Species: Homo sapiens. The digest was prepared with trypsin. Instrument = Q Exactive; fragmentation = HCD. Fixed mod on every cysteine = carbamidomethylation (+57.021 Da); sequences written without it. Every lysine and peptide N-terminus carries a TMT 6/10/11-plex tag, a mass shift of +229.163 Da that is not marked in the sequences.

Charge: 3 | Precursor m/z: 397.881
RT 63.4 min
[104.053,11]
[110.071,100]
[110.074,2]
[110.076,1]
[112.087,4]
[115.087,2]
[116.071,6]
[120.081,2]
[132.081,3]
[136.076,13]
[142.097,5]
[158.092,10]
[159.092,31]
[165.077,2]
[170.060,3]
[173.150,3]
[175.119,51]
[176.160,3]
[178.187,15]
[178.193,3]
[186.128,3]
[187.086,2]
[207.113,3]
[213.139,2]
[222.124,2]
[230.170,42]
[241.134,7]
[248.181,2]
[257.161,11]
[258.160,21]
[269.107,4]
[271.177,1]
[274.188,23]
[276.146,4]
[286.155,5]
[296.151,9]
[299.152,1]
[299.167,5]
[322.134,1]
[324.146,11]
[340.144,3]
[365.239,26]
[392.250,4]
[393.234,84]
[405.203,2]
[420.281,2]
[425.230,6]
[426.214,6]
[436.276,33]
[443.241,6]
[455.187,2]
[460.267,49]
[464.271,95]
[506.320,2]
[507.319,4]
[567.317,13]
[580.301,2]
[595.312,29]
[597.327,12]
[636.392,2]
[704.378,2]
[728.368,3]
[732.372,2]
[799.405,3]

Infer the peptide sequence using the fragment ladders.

A precursor at m/z 397.881 with charge 3+ means a neutral mass of 1190.621 Da.

y ions, from the C-terminus, starting at water plus a proton (19.018):
y1 175.119: +156.101 = R
y2 274.188: +99.069 = V
y3 460.267: +186.079 = W
y4 597.327: +137.060 = H
y5 728.368: +131.041 = M
y6 799.405: +71.037 = A
Delta (MH+ - last y): 392.22 = Y with the terminal +229.16

The b series goes from the N-terminus, and its starting value is a proton (1.007):
b1 393.234: +392.227 = Y with the terminal +229.16
b2 464.271: +71.037 = A
b3 595.312: +131.041 = M
b4 732.372: +137.060 = H
MH+ minus water minus the last b ion: 441.25 = a stretch that the mass alone does not identify

Sequence matched: YAMHWVR (theoretical mass 1190.622 Da).

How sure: very high
Marked peaks: 110.071: imm H | 464.271: b(2) | 393.234: b(1) | 175.119: y(1) | 460.267: y(3) | 230.170: tag ion | 436.276: a(2) | 159.092: imm W | 595.312: b(3) | 365.239: a(1) | 274.188: y(2) | 258.160: int(WV-CO) | 567.317: a(3) | 136.076: imm Y | 597.327: y(4) | 257.161: y(2)-NH3 | 324.146: int(HW) | 104.053: imm M | 158.092: y(1)-NH3 | 296.151: int(HW-CO) | 443.241: y(3)-NH3 | 299.167: y(4)++ | 286.155: int(WV) | 112.087: imm R-NH3 | 269.107: int(MH) | 799.405: y(6) | 728.368: y(5) | 340.144: int(AMH) | 222.124: y(3)-NH3++ | 580.301: y(4)-NH3 | 704.378: a(4) | 732.372: b(4) | 455.187: int(MHW)